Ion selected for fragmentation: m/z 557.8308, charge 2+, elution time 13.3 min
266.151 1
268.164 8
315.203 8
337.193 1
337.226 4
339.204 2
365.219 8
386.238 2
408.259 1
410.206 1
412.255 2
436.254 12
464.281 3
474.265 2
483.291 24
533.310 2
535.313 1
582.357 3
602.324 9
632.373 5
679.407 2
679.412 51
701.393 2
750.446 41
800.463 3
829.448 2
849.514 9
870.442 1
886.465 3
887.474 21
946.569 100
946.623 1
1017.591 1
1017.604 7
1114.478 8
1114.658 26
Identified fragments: y3 +PAK 315.203 | y4 +A 386.238 | y5 +P 483.291 | y6 +V 582.357 | y7 +P 679.412 | y8 +A 750.446 | y9 +V 849.514 | y10 +P 946.569 | y11 +A 1017.604 | b3 +PAP 266.151 | b4 +V 365.219 | b5 +A 436.254 | b6 +P 533.310 | b7 +V 632.373 | b9 +PA 800.463 | a5 408.259 | precursor 1114.658 | int(APV) 268.164 | int(APVA) 339.204
Match: PAPVAPVPAPAK - 0.99
Mods: none
Calculated monoisotopic mass: 1113.6546 Da
Precursor error: -6.8 ppm
Intensity explained: 82%
Bonds covered: 9 of 11
Source protein: Transcriptional regulator, TraR/DksA family (Amuc_0096, B2ULP7)
Stretches of unproven order: P10-K12

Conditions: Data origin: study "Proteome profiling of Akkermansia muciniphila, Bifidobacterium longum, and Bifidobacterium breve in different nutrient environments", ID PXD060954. Organism(s): Akkermansia muciniphila ATCC BAA-835. Experimental condition: strain: ATCC BAA-835; treatment: monoculture; medium: BHI base medium; material: cell pellet; time: 24 h. Peptides were produced with trypsin as the protease. Spectrometer: timsTOF Pro.